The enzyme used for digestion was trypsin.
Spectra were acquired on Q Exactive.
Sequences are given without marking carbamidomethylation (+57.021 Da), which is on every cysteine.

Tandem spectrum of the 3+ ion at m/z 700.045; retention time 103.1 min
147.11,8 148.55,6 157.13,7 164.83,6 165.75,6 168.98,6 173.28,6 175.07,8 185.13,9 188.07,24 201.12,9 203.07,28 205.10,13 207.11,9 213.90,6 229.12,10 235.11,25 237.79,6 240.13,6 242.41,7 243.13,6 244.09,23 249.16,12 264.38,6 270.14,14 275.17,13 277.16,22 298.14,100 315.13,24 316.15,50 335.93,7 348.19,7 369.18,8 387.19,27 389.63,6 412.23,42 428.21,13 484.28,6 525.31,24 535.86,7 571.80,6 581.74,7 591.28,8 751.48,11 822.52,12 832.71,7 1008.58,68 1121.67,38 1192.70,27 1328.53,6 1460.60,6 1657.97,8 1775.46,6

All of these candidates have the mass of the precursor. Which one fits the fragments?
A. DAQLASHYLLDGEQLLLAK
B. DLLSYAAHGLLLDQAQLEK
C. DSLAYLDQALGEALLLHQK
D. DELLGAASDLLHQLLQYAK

Option C: DSLAYLDQALGEALLLHQK. Matches (b and y ions) = 3 for A, 2 for B, 12 for C and 1 for D.

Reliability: confident, 99%
Peaks accounted for: 147.11 = y1; 157.13 = internal LA-CO; 175.07 = a2; 185.13 = internal LA; 201.12 = internal SL; 203.07 = b2; 207.11 = internal AY-CO; 229.12 = internal LD; 235.11 = internal AY; 244.09 = internal DQ; 249.16 = internal YL-CO; 275.17 = y2; 277.16 = internal YL; 298.14 = b3-H2O; 315.13 = internal DQA; 316.15 = b3; 348.19 = internal LAY; 369.18 = b4-H2O; 387.19 = b4; 412.23 = y3; 428.21 = internal LDQA; 525.31 = y4; 751.48 = y6; 822.52 = y7; 1008.58 = y9; 1121.67 = y10; 1192.70 = y11